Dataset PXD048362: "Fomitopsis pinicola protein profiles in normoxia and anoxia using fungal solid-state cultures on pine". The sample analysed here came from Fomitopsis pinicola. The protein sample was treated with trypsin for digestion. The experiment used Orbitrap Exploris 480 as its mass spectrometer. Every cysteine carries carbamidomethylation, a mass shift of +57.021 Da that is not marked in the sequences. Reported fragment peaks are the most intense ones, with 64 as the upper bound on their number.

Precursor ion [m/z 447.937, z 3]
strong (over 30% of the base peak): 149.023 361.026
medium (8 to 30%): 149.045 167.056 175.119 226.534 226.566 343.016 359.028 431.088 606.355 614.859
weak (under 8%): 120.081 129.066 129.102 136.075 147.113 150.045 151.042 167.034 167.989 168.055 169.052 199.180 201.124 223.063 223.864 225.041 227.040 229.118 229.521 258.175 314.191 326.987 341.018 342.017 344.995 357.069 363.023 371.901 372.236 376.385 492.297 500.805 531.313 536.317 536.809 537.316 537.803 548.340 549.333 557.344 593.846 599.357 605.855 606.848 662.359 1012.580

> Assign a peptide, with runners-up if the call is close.
IDITIRDALRR
ID confidence: secure, 99%
Lower-ranked matches: none

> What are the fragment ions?
y1 (175.119), a2 (201.124), b2 (229.118), y4^2+ (258.175), y2-NH3 (314.191), y9^3+ (371.901), y9^3+ 13C (372.236), y8^2+ (500.805), y9-H2O^2+ (548.340), y9^2+ (557.344), y10-H2O^2+ (605.855), y10^2+ (614.859)